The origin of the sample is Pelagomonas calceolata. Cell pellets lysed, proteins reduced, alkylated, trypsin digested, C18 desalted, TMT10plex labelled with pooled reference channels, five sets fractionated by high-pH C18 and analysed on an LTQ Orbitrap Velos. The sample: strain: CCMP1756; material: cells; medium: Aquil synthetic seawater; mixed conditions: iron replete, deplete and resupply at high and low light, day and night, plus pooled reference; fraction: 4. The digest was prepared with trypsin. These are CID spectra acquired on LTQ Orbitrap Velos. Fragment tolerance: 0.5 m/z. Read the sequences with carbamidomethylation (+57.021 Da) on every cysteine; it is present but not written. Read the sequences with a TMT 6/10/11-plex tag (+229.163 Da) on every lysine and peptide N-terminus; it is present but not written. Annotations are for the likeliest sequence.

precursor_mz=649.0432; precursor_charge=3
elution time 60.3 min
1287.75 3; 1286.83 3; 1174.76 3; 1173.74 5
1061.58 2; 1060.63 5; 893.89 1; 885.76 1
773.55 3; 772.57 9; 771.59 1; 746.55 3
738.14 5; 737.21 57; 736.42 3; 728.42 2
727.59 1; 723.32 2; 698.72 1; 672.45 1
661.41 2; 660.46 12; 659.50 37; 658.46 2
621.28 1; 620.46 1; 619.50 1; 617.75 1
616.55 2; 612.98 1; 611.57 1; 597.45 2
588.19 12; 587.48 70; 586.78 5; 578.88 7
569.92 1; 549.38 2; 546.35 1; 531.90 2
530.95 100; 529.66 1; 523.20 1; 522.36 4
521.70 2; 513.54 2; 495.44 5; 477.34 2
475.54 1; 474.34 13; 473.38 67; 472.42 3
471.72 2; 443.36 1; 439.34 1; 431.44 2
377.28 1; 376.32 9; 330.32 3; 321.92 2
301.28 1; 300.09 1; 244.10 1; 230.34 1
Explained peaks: 376.32 -> y1 +K | 473.38 -> y2 +P | 659.50 -> y3 +W | 330.32 -> y3²⁺ | 772.57 -> y4 +I | 746.55 -> b6 | 495.44 -> b8²⁺ +DQ | 1060.63 -> b9 +A | 530.95 -> b9²⁺ | 1173.74 -> b10 +L | 587.48 -> b10²⁺ | 1286.83 -> b11 +I | 737.21 -> b12²⁺ +W | 377.28 -> y1 M+1 | 474.34 -> y2 M+1 | 660.46 -> y3 M+1 | 773.55 -> y4 M+1 | 1061.58 -> b9 M+1 | 1174.76 -> b10 M+1 | 1287.75 -> b11 M+1
Sequence: ATGSTVDQALIWPK
Certainty: very strong, 99%
Modifications: only the fixed ones | Molecular formula: C83[13C]8H147N19[15N]2O25 | Mass error: -0.4 ppm | Intensity explained: 81% | Bond coverage: 7 of 13 | From protein: Carbamoyl phosphate synthase arginine-specific large chain (PECAL_2P09950, A0A8J2SHG6) | Taxon: Pelagomonas calceolata | Measured neutral mass: 1944.108 Da | Residues the ladder does not order: A1-V6, D7-Q8